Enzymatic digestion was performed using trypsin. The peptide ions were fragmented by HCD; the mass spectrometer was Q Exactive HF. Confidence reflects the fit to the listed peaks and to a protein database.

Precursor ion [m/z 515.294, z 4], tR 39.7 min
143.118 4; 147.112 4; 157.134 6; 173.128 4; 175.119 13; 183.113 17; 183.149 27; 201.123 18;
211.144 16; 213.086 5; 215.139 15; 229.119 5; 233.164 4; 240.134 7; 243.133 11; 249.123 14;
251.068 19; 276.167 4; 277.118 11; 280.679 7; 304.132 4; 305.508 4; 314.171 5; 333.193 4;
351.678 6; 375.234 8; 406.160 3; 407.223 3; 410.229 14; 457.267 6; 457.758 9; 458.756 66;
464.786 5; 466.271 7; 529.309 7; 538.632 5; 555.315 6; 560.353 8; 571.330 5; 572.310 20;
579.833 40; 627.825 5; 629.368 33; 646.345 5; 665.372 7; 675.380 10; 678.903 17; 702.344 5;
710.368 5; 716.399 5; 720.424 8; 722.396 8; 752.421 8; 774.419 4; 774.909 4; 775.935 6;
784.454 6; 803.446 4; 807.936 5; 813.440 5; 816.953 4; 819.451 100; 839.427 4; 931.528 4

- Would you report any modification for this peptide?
  Yes, the peptide is modified: oxidation on M6.

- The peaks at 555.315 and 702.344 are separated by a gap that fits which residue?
  The gap comes to 147.029. The residue that fits is methionine (M) with oxidation, residue mass 147.035.

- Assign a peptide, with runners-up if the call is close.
  IEALQM(ox)VVTEEIKNLRR (very likely)

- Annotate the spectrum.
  [(175.119, "y1"), (215.139, "a2"), (243.133, "b2"), (314.171, "b3"), (464.786, "y7^2+"), (529.309, "y8^2+"), (555.315, "b5"), (579.833, "y9^2+"), (629.368, "y10^2+"), (678.903, "y11^2+"), (702.344, "b6"), (720.424, "y12-CH4SO^2+"), (752.421, "y12^2+")]

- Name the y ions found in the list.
  y1, y7, y8, y9, y10, y11 and y12.

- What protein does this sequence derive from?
  26S proteasome regulatory subunit 8 (pdam_00015526, A0A3M6UFS7, Pocillopora damicornis), residues 53 to 69 (other genes whose proteins hold it: 1).

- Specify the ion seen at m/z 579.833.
  That peak, m/z 579.833, is y9^2+: the last 9 residues (TEEIKNLRR), charge 2+.

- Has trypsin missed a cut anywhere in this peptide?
  Number missed: 2, directly after K13 and R16.